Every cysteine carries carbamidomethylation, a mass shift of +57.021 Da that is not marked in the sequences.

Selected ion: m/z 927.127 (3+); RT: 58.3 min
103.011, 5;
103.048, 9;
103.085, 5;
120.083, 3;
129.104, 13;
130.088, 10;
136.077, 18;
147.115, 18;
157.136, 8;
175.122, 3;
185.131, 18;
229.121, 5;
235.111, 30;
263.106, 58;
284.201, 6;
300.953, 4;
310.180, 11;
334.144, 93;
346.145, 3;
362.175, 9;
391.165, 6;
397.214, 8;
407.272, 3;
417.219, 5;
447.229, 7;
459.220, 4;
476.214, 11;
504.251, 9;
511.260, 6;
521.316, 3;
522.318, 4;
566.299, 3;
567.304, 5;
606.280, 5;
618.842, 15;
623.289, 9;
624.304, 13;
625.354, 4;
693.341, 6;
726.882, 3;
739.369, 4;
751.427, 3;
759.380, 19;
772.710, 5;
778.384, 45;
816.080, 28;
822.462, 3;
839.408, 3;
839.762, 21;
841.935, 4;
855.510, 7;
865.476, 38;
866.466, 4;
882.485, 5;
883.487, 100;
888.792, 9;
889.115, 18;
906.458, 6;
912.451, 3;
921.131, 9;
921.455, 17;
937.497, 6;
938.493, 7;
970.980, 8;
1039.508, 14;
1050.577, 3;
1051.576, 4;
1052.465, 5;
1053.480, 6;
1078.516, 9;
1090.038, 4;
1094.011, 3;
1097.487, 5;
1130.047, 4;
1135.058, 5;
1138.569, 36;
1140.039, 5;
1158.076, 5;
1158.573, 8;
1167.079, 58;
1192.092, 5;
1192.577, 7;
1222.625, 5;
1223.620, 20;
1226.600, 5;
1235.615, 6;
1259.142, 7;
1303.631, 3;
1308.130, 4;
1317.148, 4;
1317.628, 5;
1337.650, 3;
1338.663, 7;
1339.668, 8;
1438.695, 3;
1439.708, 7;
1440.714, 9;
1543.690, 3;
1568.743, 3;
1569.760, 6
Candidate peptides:
- DFALGPTHEEMVTDLLRDDINSYK | firm
Chemical formula: C121H187N31O42S
Monoisotopic mass: 2778.3171 Da
Intensity explained: 56%
Backbone bonds with an ion: 17 of 23
Protein match: Proline--tRNA ligase (proS, A0A2X0R1A9)
Neutral mass: 2778.359 Da
Residues the ladder does not order: D1-F2, M11-V12, T13-D14, L15-D18
Explained peaks:
120.083,immonium F
129.104,y1-H2O+
130.088,y1-NH3+
136.077,immonium Y
147.115,y1+
157.136,internal AL-CO
185.131,internal AL
229.121,internal DL
235.111,a2+
263.106,b2+
310.180,y2+
334.144,b3+
397.214,y3+
447.229,b4+
504.251,b5+
511.260,y4+
618.842,y10++
726.882,y12++
739.369,y6+
816.080,y21+++
839.408,b8+
839.762,y22+++
841.935,y14++
906.458,y15++
921.131,precursor-H2O+++
921.455,precursor-NH3+++
970.980,y16++
1039.508,y17++
1078.516,b19++
1090.038,y18++
1097.487,b10+
1130.047,y19-NH3++
1135.058,b20++
1138.569,y19++
1158.076,y20-H2O++
1158.573,y20-NH3++
1167.079,y20++
1192.092,b21++
1223.620,y21++
1226.600,b22-H2O++
1235.615,b22++
1259.142,y22++
1308.130,b23-H2O++
1317.148,b23++
1543.690,b14+

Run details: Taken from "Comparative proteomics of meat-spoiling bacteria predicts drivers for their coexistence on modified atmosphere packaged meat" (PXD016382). Protease for the digest: trypsin. Spectra were recorded on Q Exactive HF-X using HCD fragmentation.